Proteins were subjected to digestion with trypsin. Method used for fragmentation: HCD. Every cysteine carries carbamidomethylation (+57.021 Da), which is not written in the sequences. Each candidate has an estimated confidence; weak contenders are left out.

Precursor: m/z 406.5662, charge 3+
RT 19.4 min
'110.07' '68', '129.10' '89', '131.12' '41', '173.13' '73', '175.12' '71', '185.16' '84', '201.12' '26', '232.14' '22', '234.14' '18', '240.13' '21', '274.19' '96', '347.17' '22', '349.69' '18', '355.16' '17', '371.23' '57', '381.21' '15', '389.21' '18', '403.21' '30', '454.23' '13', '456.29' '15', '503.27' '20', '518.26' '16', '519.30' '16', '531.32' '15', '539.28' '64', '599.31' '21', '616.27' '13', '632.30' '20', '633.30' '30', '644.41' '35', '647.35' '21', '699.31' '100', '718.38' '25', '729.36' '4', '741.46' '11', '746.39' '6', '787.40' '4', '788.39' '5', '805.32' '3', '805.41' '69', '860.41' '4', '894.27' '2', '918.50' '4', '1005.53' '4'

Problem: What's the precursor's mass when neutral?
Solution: Evaluating 3 × (m/z − 1.00728) gives 1216.677 Da.

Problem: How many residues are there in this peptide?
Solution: 11 amino acid residues.

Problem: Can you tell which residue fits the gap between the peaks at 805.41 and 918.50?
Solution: They sit 113.09 apart, and that matches leucine or isoleucine (L/I) (residue mass 113.08).

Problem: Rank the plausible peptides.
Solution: LVSLSAQSEKR
Confidence: 0.99

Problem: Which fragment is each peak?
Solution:
185.16 → a2
175.12 → y1
805.41 → y7
403.21 → y7++
718.38 → y6
647.35 → y5
503.27 → y9++
788.39 → y7-NH3
787.40 → y7-H2O
918.50 → y8
1005.53 → y9

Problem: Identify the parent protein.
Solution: Kinesin-like protein KIF7 (KIF7, Q2M1P5), residues 810 to 820.

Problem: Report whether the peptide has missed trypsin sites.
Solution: Count: 1. Location: after K10.

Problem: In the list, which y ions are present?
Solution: y1, y5, y6, y7, y8 and y9.